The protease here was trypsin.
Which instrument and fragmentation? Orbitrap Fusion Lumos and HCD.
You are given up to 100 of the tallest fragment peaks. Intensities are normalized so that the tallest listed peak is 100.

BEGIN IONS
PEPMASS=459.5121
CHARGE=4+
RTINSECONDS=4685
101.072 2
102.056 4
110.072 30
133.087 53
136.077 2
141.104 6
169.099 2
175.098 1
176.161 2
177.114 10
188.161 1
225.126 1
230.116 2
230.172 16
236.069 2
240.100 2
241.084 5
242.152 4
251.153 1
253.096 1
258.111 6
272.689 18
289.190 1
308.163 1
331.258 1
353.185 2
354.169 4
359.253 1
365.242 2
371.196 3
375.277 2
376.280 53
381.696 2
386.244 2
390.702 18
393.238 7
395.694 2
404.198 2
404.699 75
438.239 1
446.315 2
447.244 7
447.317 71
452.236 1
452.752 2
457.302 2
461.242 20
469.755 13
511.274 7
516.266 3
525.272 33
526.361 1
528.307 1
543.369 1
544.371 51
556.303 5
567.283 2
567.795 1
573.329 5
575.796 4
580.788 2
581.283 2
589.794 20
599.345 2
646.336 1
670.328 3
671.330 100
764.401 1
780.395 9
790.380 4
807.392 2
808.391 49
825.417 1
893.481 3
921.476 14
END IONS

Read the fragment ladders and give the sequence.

The precursor is at m/z 459.5121, its charge is 4+, and its neutral mass is 1834.019 Da.

We read the y series from the C-terminus, starting from water plus a proton (19.018):
y1 376.280: +357.262 = K(+229.16)
y2 447.317: +71.037 = A
y3 544.371: +97.054 = P
What remains between the final y ion and the whole peptide (MH+)? 1290.66 = a gap of unknown composition

b ions, from the N-terminus, starting at a proton (1.007):
b1 393.238: +392.231 = Y with the terminal +229.16
b2 556.303: +163.065 = Y
b3 671.330: +115.027 = D
b4 808.391: +137.061 = H
b5 921.476: +113.085 = L/I

Across the two ladders, b 921.476 to the complement of y 544.371: 370.19 = a gap of unknown composition

From these steps alone: (tmt)-YYDHL[gap 370.19]PAK(tmt). Each L may be isoleucine.

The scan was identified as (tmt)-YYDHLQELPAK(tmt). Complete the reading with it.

The gap of 370.19 is QEL, calculated 370.185.
Total: 1834.003 Da calculated, 1834.019 Da from the precursor.

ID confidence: confident, 99%
Annotated peaks:
376.280 → y1
447.317 → y2
544.371 → y3
272.689 → y3^2
393.238 → b1
556.303 → b2
671.330 → b3
808.391 → b4
404.699 → b4^2
921.476 → b5
461.242 → b5^2
525.272 → b6^2
589.794 → b7^2
646.336 → b8^2
359.253 → y1-NH3
526.361 → y3-H2O
790.380 → b4-H2O
395.694 → b4-H2O^2
452.236 → b5-H2O^2
516.266 → b6-H2O^2
580.788 → b7-H2O^2
581.283 → b7-NH3^2
365.242 → a1
528.307 → a2
780.395 → a4
893.481 → a5
141.104 → int. PA-CO
169.099 → int. PA
230.116 → int. QE-CO
240.100 → int. QE-H2O
242.152 → int. LQ
251.153 → int. HL
253.096 → int. DH
258.111 → int. QE
353.185 → int. LQE-H2O
371.196 → int. LQE
101.072 → Q immonium
102.056 → E immonium
110.072 → H immonium
136.077 → Y immonium
230.172 → intact tag